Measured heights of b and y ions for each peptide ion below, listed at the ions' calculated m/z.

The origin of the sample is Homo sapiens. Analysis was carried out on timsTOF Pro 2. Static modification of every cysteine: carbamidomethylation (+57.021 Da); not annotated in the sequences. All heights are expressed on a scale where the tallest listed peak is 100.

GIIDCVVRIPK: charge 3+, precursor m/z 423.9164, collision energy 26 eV
436.2628 <37> <y7(2+)>
493.7762 <93> <y8(2+)>
513.3508 <33> <y4>
550.3182 <16> <y9(2+)>
612.4191 <17> <y5>
711.4875 <86> <y6>
871.5182 <100> <y7>

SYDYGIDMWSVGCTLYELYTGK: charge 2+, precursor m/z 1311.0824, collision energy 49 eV
366.1296 <100> <b3>
468.2453 <17> <y4>
581.3293 <88> <y5>
586.2144 <45> <b5>
945.3658 <38> <b8>
1131.4452 <41> <b9>
1218.4772 <24> <b10>
1304.6191 <19> <y11>
1490.7196 <19> <y13>

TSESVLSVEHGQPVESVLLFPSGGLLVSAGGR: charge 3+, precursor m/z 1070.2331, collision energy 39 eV
289.1619 <38> <y3>
360.1990 <40> <y4>
447.2310 <45> <y5>
504.2300 <15> <b5>
535.8013 <63> <y12(2+)>
546.2994 <15> <y6>
609.3355 <100> <y13(2+)>
617.3141 <17> <b6>
659.3835 <37> <y7>
665.8775 <7> <y14(2+)>
772.4676 <17> <y8>
790.3835 <40> <b15(2+)>
829.4890 <7> <y9>
883.4338 <18> <b17(2+)>
886.5105 <20> <y10>
932.4571 <15> <b9>
939.9758 <40> <b18(2+)>
973.5425 <21> <y11>
978.0516 <33> <y20(2+)>
996.5178 <43> <b19(2+)>
1069.5160 <35> <b10>
1070.0520 <75> <b20(2+)>
1070.5917 <63> <y22(2+)>
1070.5953 <85> <y12>
1118.5785 <43> <b21(2+)>
1162.0945 <18> <b22(2+)>
1217.6637 <21> <y13>
1219.1160 <7> <b24(2+)>
1254.5961 <28> <b12>
1330.7478 <25> <y14>
1443.8318 <10> <y15>
1450.7173 <27> <b14>
1542.9003 <35> <y16>
1666.7919 <7> <b16>